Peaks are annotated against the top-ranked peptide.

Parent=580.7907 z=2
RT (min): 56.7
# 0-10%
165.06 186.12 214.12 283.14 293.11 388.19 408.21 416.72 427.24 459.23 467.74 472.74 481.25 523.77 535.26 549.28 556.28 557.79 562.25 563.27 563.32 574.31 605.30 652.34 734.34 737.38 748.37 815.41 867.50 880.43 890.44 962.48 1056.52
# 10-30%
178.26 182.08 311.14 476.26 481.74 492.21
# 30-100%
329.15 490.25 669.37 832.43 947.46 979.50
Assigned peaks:
182.08 → y1
186.12 → a2
214.12 → b2
311.14 → y2-H2O
329.15 → y2
408.21 → b7-NH3++
416.72 → b7++
427.24 → b4
481.25 → b8-H2O++
481.74 → b8-NH3++
490.25 → b8++
492.21 → y3
523.77 → y8++
556.28 → b5
605.30 → y4
652.34 → b6-NH3
669.37 → b6
734.34 → y5
815.41 → b7-NH3
832.43 → b7
890.44 → y6
947.46 → y7
962.48 → b8-NH3
979.50 → b8
Proposed peptide: NVGRELYFY [99%]
Modified residues: none
Molecular formula: C55H77N13O15
Matched intensity: 83%
From protein: WD repeat-containing protein 20 (WDR20, Q8TBZ3)
Protein positions: 68-76
Species: Homo sapiens
Precursor neutral mass: 1159.567 Da

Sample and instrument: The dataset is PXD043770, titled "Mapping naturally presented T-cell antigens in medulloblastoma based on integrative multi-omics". Taxonomy: Homo sapiens. Sample details: material: brain tumor tissue; clinical group: medulloblastoma; extract: HLA class I immunoprecipitation (W6/32). The samples were not digested with a protease. Peptides were fragmented with CID and the spectra were recorded on Orbitrap Fusion Lumos.